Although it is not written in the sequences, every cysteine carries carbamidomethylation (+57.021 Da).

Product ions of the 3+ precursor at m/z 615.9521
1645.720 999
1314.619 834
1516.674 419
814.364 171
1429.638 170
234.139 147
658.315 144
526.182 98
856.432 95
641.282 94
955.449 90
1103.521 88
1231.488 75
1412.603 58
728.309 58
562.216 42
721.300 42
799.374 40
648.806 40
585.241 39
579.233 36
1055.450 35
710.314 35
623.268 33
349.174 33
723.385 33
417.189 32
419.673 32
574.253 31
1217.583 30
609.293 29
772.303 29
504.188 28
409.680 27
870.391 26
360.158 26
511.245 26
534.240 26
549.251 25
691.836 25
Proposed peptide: SLESDPDFVKSYEDSK
Posterior probability: 0.99
Modified residues: none; Chemical formula: C80H120N18O32; Theoretical neutral mass: 1844.8316 Da; Matched intensity: 69%; Bond coverage: 8 of 15; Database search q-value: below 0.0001; Precursor neutral mass: 1844.834 Da; Residues the ladder does not order: S1-L2, D7-K10, Y12-E13, D14-K16
Annotation: 349.174 (y3), 360.158 (internal PDF), 609.293 (y10²⁺), 623.268 (y5-H2O), 641.282 (y5), 648.806 (y11-H2O²⁺), 728.309 (y6), 814.364 (y14-H2O²⁺), 1217.583 (y10), 1314.619 (y11), 1412.603 (y12-NH3), 1429.638 (y12), 1516.674 (y13), 1645.720 (y14)

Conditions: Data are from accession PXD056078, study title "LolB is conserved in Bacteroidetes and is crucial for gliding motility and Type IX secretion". The origin of the sample is Flavobacterium johnsoniae. Peptides were produced with trypsin as the protease. Acquisition was done on timsTOF Pro.